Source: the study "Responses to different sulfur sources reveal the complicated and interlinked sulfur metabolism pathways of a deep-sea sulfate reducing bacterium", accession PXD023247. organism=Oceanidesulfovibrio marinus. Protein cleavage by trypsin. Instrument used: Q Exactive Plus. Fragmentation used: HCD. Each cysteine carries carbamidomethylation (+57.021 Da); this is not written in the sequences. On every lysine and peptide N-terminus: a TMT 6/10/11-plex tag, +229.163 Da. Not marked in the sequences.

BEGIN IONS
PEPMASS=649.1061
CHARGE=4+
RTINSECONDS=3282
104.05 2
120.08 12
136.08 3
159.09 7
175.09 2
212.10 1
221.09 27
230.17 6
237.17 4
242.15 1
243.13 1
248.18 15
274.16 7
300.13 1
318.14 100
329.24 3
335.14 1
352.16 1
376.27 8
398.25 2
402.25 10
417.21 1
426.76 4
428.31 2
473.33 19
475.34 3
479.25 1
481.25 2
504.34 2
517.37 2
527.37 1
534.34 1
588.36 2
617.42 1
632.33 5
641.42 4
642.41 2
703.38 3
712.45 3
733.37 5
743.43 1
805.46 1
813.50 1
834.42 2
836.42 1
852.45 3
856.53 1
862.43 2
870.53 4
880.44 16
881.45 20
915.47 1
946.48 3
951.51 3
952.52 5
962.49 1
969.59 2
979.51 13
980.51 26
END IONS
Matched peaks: 376.27 [y(1) +K]; 473.33 [y(2) +P]; 237.17 [y(2)^2]; 588.36 [y(3) +D]; 703.38 [y(4) +D]; 834.42 [y(5) +M]; 962.49 [y(6) +Q]; 329.24 [b(1) +V]; 428.31 [b(2) +V]; 527.37 [b(3) +V]; 641.42 [b(4) +N]; 712.45 [b(5) +A]; 813.50 [b(6) +T]; 870.53 [b(7) +G]; 969.59 [b(8) +V]; 104.05 [Imm-M]; 120.08 [Imm-F]; 230.17 [whole tag]
Leading candidate: VVVNATGVFTDSVLQMDDPK
Estimated confidence: 0.99
PTMs: only the fixed ones; Theoretical neutral mass: 2592.3875 Da; Precursor error: +3.0 ppm; Explained intensity: 21%; Protein's organism: Oceanidesulfovibrio marinus; Order not fixed by the main ion series: F9-L14